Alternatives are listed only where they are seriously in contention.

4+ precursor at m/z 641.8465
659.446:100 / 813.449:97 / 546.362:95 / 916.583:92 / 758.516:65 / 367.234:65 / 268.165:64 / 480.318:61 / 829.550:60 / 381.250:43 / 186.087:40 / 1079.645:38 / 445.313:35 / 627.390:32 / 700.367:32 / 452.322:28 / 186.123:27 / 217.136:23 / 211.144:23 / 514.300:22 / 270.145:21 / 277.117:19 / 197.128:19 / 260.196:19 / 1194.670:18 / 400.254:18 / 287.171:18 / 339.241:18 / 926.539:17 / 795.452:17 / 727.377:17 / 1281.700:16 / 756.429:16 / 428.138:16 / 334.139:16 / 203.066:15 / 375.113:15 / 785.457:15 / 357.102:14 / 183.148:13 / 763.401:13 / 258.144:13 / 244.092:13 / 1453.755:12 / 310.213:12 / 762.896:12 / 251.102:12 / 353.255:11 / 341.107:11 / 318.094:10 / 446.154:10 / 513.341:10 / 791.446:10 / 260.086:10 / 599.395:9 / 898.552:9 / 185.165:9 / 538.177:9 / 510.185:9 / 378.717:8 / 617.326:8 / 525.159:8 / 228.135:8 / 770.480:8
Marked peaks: y2 = 260.20 | y3 = 445.31 | y4 = 546.36 | y5 = 659.45 | y6 = 758.52 | y7 = 829.55 | y8 = 916.58 | y9 = 1079.65 | y10 = 1194.67 | y11 = 1281.70 | y13 = 1453.76 | y13^2 = 727.38 | y14^2 = 762.90 | b2 = 211.14 | b3 = 310.21 | b4 = 381.25 | b5 = 480.32 | b6 = 627.39 | b7 = 756.43 | b8 = 813.45 | b9 = 926.54 | a2 = 183.15 | a4 = 353.26 | a5 = 452.32 | a6 = 599.40 | a8 = 785.46 | internal NA = 186.09 | internal PV = 197.13 | internal DS = 203.07 | internal IN = 228.14 | internal AGD = 244.09 | internal YS = 251.10 | internal SAV = 258.14 | internal GDS = 260.09 | internal PVA = 268.17 | internal FE = 277.12 | internal TK[+57.0215] = 287.17 | internal DSD = 318.09 | internal FEG = 334.14 | internal PVAV = 367.23 | internal GDSD = 375.11 | internal ITK[+57.0215] = 400.25 | internal ITK[+57.0215]L = 513.34 | internal PVAVF = 514.30 | y14^2 13C = 763.40
Ranked matches:
1) IPVAVFEGINAGDSDYSAVITK[+57.0215]LK	strong, 90%
Formula: C116H186N28O37 | Calculated monoisotopic mass: 2563.3534 Da | Matched intensity: 84% | Bond coverage: 20 of 23 | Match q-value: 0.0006 | From protein: Leucine/isoleucine/valine transporter subunit, periplasmic-binding component of ABC superfamily (livK1, Q1LKG9) | Protein's organism: Cupriavidus metallidurans | Measured neutral mass: 2563.357 Da | Residues whose order the peaks leave open: I1-P2, G12-D13, L23-K24

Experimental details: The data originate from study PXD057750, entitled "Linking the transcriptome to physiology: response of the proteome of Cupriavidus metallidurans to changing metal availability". In terms of species, the sample is from Cupriavidus metallidurans CH34. Sample conditions: medium: Tris-buffered mineral salt medium with sodium gluconate. The sample was digested using trypsin. Fragment spectra were generated by HCD and measured on Orbitrap Exploris 480.